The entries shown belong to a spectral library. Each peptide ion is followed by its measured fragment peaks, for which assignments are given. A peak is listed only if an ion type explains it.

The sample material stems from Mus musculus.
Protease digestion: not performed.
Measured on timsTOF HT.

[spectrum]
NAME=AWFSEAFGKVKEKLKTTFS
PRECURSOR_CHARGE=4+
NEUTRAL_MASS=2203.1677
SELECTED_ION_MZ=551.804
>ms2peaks
* 974.026 -> 26 = y17^2
* 900.996 -> 100 = y16^2 isotope
* 900.491 -> 47 = y16^2
* 857.490 -> 50 = y15^2 isotope
* 856.987 -> 41 = y15^2
* 847.982 -> 66 = y15-18^2
* 792.965 -> 48 = y14^2 isotope
* 792.457 -> 33 = y14^2
* 756.943 -> 19 = y13^2
* 696.393 -> 22 = y6
* 683.406 -> 21 = y12^2
* 649.693 -> 55 = y17^3
* 600.668 -> 49 = y16^3
* 583.316 -> 29 = y5
* 571.658 -> 29 = y15^3
* 421.188 -> 19 = int WFS
* 364.149 -> 23 = int FSE
* 258.122 -> 38 = b2
* 253.115 -> 30 = y2
* 230.132 -> 20 = a2
Probability correct: 90%

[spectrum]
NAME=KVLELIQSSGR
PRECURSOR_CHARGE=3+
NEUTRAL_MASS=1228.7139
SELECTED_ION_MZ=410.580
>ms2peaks
* 696.467 -> 8 = b6
* 668.469 -> 9 = a6
* 583.379 -> 9 = b5
* 566.350 -> 6 = b5-17
* 565.376 -> 7 = b5-18
* 555.386 -> 29 = a5
* 534.264 -> 100 = y5
* 517.237 -> 34 = y5-17
* 516.249 -> 15 = y5-18
* 470.297 -> 35 = b4
* 406.203 -> 57 = y4
* 389.184 -> 8 = y4-17
* 356.219 -> 4 = int LEL
* 341.256 -> 20 = b3
* 319.168 -> 16 = y3
* 302.142 -> 10 = y3-17
* 215.111 -> 12 = y2-17
Probability correct: 99%

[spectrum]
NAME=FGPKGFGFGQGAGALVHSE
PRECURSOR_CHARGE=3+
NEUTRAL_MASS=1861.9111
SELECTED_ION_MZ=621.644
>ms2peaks
* 1023.512 -> 9 = b10
* 895.441 -> 3 = b9
* 858.423 -> 5 = b18^2
* 840.422 -> 92 = y9
* 838.424 -> 29 = b8
* 783.398 -> 10 = y8
* 712.364 -> 100 = y7
* 694.349 -> 4 = y7-18
* 691.359 -> 30 = b7
* 655.341 -> 19 = y6
* 640.313 -> 3 = b14^2
* 634.334 -> 15 = b6
* 615.641 -> 14 = precursor-18^3
* 606.344 -> 7 = a6
* 584.303 -> 24 = y5
* 567.773 -> 3 = b12-17^2
* 567.286 -> 6 = b12-18^2
* 540.766 -> 31 = b11^2
* 532.253 -> 9 = b11-17^2
* 531.762 -> 10 = b11-18^2
* 512.254 -> 18 = b10^2
* 504.745 -> 17 = y11-17^2
* 484.742 -> 4 = y10^2
* 475.744 -> 7 = y10-18^2
* 471.220 -> 14 = y4
* 420.710 -> 4 = y9^2
* 419.714 -> 3 = b8^2
* 409.188 -> 3 = int GFGF
* 392.202 -> 3 = y8^2
* 390.176 -> 4 = int GFGQ
* 372.152 -> 25 = y3
* 350.219 -> 3 = int LVH
* 341.219 -> 4 = int GALV
* 328.175 -> 4 = y6^2
* 283.175 -> 6 = int GPK
Probability correct: 99%

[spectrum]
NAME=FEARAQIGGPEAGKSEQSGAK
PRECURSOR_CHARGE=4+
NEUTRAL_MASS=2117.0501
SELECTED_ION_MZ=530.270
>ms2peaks
* 1009.514 -> 17 = b10-18
* 962.489 -> 22 = y10
* 930.488 -> 18 = b9
* 891.452 -> 46 = y9
* 873.453 -> 12 = b8
* 799.402 -> 15 = b7-17
* 706.339 -> 100 = y7
* 703.354 -> 72 = b6
* 688.325 -> 17 = y7-18
* 675.353 -> 19 = a6
* 657.670 -> 85 = y20^3
* 651.823 -> 68 = y14^2
* 643.309 -> 26 = y14-17^2
* 642.818 -> 12 = b13^2
* 634.316 -> 17 = b19^3
* 619.307 -> 13 = y6
* 614.652 -> 26 = y19^3
* 614.302 -> 13 = b12^2
* 601.295 -> 21 = y6-18
* 594.798 -> 29 = y12^2
* 546.269 -> 15 = y11^2
* 537.272 -> 20 = y11-18^2
* 490.259 -> 45 = y5
* 481.747 -> 30 = y10^2
* 473.234 -> 52 = y5-17
* 472.744 -> 24 = y10-18^2
* 446.228 -> 13 = y9^2
* 427.240 -> 69 = int ARAQ
* 417.716 -> 14 = y8^2
* 362.202 -> 35 = y4
* 298.139 -> 12 = int PEA
* 277.114 -> 13 = b2
* 249.123 -> 22 = a2
Probability correct: 99%